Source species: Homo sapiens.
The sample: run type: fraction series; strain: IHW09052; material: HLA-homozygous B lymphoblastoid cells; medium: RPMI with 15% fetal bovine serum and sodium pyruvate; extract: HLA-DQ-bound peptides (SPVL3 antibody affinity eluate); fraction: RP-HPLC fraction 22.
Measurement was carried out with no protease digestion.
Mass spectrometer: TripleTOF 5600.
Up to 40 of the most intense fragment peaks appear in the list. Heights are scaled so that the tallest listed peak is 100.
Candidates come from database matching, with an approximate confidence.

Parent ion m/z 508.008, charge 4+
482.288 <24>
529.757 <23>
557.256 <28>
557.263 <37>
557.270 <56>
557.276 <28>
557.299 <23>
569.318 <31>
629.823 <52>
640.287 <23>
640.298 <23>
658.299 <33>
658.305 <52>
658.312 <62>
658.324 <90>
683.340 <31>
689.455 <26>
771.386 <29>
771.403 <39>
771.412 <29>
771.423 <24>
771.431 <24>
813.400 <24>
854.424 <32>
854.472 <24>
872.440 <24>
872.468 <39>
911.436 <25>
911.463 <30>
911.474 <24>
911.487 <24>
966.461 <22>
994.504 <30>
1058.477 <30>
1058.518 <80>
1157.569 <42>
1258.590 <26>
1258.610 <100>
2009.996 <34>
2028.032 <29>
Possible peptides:
- RPSTDTITVM[+15.9949]VENSHGLR | good
PTMs: oxidation on M10
Chemical formula: C83H141N27O30S
Monoisotopic mass: 2028.0058 Da
Explained intensity: 45%
Bonds covered: 8 of 17
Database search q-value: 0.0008
Stretches of unproven order: R1-D5, V11-N13, H15-R18
Interpreted peaks: y4 = 482.288; y9++ = 529.757; b5 = 557.270; y5 = 569.318; y11++ = 629.823; b6-H2O = 640.298; b6 = 658.312; b7 = 771.403; b8-H2O = 854.424; b8 = 872.440; y8 = 911.474; y9-CH4SO = 994.504; y9 = 1058.518; y10 = 1157.569; y11 = 1258.610